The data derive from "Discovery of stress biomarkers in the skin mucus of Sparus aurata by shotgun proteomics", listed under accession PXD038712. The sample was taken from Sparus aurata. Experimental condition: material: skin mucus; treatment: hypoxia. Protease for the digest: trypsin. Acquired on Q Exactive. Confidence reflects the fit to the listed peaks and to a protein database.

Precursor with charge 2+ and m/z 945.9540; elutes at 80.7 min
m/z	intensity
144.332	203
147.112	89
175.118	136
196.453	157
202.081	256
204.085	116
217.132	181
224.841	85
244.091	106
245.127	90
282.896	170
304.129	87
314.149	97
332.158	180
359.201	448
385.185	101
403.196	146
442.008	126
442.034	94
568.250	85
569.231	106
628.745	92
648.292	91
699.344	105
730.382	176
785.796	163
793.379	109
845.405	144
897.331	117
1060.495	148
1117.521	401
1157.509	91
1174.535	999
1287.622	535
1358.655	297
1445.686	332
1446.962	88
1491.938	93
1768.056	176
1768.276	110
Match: SNPFSALGGNSESGVQPSR
Probability: 99%
Modifications: none
Elemental formula: C78H123N25O30
Precursor error: +3.5 ppm
Share of listed intensity explained: 65%
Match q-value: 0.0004
Organism: Sparus aurata
Observed mass: 1889.893 Da
Explained peaks:
y12+	1174.535
y13+	1287.622
y3+	359.201
y11+	1117.521
y15+	1445.686
y14+	1358.655
b2+	202.081
int(PF-CO)	217.132
int(PFS)	332.158
y7+	730.382
y10+	1060.495
int(PFSA)	403.196
y17++	845.405
y1+	175.118
b7-H2O+	699.344
int(PFS-H2O)	314.149
y12-NH3+	1157.509
int(PF)	245.127